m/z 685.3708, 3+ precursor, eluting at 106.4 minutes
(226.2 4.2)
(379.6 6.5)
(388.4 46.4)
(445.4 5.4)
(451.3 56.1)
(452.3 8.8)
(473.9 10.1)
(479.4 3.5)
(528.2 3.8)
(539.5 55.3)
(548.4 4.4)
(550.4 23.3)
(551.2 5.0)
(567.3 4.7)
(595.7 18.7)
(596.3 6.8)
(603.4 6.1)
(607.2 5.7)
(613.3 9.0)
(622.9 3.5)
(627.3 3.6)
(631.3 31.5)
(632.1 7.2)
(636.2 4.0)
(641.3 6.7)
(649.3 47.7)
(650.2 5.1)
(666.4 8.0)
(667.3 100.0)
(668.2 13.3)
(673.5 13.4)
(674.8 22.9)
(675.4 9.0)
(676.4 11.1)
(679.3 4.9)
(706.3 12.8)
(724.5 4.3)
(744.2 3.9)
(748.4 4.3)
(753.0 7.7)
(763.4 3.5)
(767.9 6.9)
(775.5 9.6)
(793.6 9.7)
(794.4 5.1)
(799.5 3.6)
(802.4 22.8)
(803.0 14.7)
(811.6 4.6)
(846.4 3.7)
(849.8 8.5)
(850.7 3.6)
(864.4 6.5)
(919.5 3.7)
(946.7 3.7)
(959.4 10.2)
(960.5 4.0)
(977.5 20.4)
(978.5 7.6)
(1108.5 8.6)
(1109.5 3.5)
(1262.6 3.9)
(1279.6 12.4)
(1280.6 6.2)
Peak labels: y1 +K[TMTpro] (451.3), y1++ (226.2), y2 +V (550.4), y4 +PQ (775.5), y5++ +N (445.4), y6 +G (946.7), y6++ (473.9), y7++ +M (539.5), y8++ +I (595.7), y10++ +SA (674.8), y11++ +V (724.5), y12++ +S (767.9), y13++ +S (811.6), b6 (607.2), b7 +V (706.3), b9 +SA (864.4), b10 +I (977.5), b11 +M (1108.5), b13 +GN (1279.6), b15++ +PQ (753.0), b16++ +V (802.4), b9-H2O (846.4), b10-H2O (959.4), b13-NH3 (1262.6), b16-H2O++ (793.6), y4++ or b8-H2O++ (388.4), y9++ or b13-H2O++ (631.3), y1 13C (452.3), y2 13C (551.2), b10-H2O 13C (960.5), b10 13C (978.5), b11 13C (1109.5), b13 13C (1280.6)
Matches:
- FGDLSSVSAIMGNPQVK[TMTpro]: 99%
Mass error: +3.3 ppm
Explained intensity: 58%
Cleavages seen: 11 of 16
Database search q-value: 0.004
Precursor neutral mass: 2053.091 Da
Order not shown by the fragments: F1-L4, S8-A9, P14-Q15

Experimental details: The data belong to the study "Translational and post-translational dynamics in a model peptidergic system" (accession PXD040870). Species: Rattus norvegicus. Recorded for this sample: strain: Sprague Dawley; material: supraoptic nucleus (neuronal cell bodies); group: treatments mixed within TMT plex: control and 48 h water deprivation; fraction: 13. Protein digestion was performed with trypsin. The instrument was Orbitrap Fusion Lumos, and the fragmentation method was CID. Fragments were measured at unit resolution, so match them within 0.5 m/z.